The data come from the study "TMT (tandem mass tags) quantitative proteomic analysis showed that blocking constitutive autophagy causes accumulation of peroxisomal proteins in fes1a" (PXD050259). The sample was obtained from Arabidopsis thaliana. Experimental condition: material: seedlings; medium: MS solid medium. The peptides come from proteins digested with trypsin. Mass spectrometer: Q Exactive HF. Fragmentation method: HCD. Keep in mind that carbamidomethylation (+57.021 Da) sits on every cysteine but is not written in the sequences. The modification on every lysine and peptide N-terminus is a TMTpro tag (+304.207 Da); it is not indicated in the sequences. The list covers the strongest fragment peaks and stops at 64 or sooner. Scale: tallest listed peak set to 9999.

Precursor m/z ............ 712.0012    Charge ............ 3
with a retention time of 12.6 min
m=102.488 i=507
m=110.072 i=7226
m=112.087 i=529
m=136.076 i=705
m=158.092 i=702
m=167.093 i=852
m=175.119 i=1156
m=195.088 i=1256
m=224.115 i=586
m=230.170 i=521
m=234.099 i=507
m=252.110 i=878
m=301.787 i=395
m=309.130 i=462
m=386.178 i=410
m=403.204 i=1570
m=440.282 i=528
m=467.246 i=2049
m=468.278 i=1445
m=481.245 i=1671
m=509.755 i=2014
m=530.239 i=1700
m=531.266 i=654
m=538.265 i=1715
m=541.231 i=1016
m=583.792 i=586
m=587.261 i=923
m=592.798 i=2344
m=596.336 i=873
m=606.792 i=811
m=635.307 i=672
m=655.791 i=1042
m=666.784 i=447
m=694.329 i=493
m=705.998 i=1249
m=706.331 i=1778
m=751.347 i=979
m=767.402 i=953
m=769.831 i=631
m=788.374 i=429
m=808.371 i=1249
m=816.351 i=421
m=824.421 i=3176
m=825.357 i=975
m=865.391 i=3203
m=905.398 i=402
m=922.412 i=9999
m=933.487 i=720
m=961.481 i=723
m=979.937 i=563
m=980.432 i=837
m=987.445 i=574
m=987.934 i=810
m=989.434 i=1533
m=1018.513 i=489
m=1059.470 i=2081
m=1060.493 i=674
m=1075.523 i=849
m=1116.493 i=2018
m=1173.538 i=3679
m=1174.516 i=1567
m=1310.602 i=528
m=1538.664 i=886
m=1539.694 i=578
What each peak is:
175.12,y(1)
403.20,y(5)
531.27,y(6)
694.33,y(7)
751.35,y(8)
808.37,y(9)
865.39,y(10)
922.41,y(11)
1059.47,y(12)
530.24,y(12) 2+
1116.49,y(13)
587.26,y(14) 2+
655.79,y(15) 2+
1538.66,y(19)
769.83,y(19) 2+
468.28,b(1)
596.34,b(2)
767.40,b(5)
824.42,b(6)
961.48,b(7)
481.25,b(7) 2+
509.76,b(8) 2+
1075.52,b(9)
538.27,b(9) 2+
606.79,b(10) 2+
635.31,b(11) 2+
980.43,b(20) 2+
158.09,y(1)-NH3
386.18,y(5)-NH3
825.36,y(20)-NH3 2+
440.28,a(1)
933.49,a(7)
706.00,precursor-H2O 3+
706.33,precursor-NH3 3+
167.09,GH-CO internal
195.09,GH internal
252.11,GGH internal
309.13,GGGH internal
110.07,immonium H
112.09,immonium R-NH3
136.08,immonium Y
Peptide: YQGGGGHGGHGGGGYQGGGGR
Confidence: 0.99
Modifications: only the fixed ones
Error: +0.4 ppm
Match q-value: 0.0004
Precursor neutral mass: 2132.982 Da